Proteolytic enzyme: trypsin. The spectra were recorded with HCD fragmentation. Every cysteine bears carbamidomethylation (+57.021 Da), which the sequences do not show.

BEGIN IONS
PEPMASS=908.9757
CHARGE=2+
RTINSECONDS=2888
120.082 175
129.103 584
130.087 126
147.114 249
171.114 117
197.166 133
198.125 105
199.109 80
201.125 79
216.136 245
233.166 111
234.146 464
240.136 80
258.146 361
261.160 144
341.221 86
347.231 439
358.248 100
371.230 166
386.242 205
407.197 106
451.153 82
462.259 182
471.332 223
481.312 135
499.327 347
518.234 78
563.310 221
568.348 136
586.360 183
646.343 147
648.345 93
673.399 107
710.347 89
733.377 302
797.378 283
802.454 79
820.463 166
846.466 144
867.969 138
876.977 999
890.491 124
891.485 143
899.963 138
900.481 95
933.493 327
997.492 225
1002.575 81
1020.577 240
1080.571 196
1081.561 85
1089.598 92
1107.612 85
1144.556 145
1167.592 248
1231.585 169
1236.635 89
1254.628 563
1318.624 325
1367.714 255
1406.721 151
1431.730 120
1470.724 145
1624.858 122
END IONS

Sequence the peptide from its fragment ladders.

The precursor is at m/z 908.9757, its charge is 2+, and its neutral mass is 1815.937 Da.

y ladder as read from the C-terminus, with water plus a proton (19.018) as the base:
y1 147.114: +128.096 = K
y2 234.146: +87.032 = S
y3 347.231: +113.085 = L/I
y4 462.259: +115.028 = D
y5 563.310: +101.051 = T
y6 710.347: +147.037 = M(+15.99)
y7 797.378: +87.031 = S
y9 997.492: +200.114 = perhaps L/I + S, or T + V (order unknown)
y10 1144.556: +147.064 = F
y11 1231.585: +87.029 = S
y12 1318.624: +87.039 = S
The last y ion falls 498.32 short of MH+, which corresponds to a stretch of undetermined residues

The b series goes from the N-terminus, and its starting value is a proton (1.007):
b2 216.136: +215.129 = perhaps K + S (order unknown)
b4 386.242: +170.106 = perhaps A + V, or G + L/I (order unknown)
b5 499.327: +113.085 = L/I
b6 586.360: +87.033 = S
b7 673.399: +87.039 = S
b8 820.463: +147.064 = F
b10 1020.577: +200.114 = perhaps L/I + S, or T + V (order unknown)
b11 1107.612: +87.035 = S
b ion 1470.724: +363.112 = a stretch of undetermined residues
Delta mass, final b ion to full peptide (MH+ minus water): 328.21 = a stretch of undetermined residues

Reading, N- to C-terminus: <gap 215.129><gap 170.106>LSSF<gap 200.114>SM[+15.9949]TDLSK (unresolved stretches are given as masses). Leu and Ile weigh the same, so both are written L.

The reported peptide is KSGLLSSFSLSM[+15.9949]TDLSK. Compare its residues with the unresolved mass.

215.129: KS, 215.127 by calculation
170.106: GL, 170.106 by calculation
200.114: SL, 200.116 by calculation
The whole peptide comes to 1815.929 Da, against 1815.937 measured.

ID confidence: secure
Fragment annotation:
ion	m/z
imm F	120.082
y1-H2O	129.103
y1-NH3	130.087
y1	147.114
int(GL)	171.114
b2-H2O	198.125
b2-NH3	199.109
int(LS)	201.125
b2	216.136
y2	234.146
int(SGL-H2O)	240.136
int(SGL)	258.146
y3	347.231
a4	358.248
int(SGLL)	371.230
b4	386.242
int(SM[+15.9949]TD)	451.153
y4	462.259
a5	471.332
b5-H2O	481.312
b5	499.327
y5	563.310
b6-H2O	568.348
b6	586.360
y6-CH4SO	646.343
b7	673.399
y6	710.347
y7-CH4SO	733.377
y7	797.378
b8-H2O	802.454
b8	820.463
y8-CH4SO	846.466
precursor-CH4SO^2	876.977
precursor-H2O^2	899.963
y9-CH4SO	933.493
y9	997.492
b10-H2O	1002.575
b10	1020.577
y10-CH4SO	1080.571
b11-H2O	1089.598
b11	1107.612
y10	1144.556
y11-CH4SO	1167.592
y11	1231.585
b12-H2O	1236.635
y12-CH4SO	1254.628
y12	1318.624
y13-CH4SO	1367.714
b14-CH4SO	1406.721
b14	1470.724
y16-CH4SO	1624.858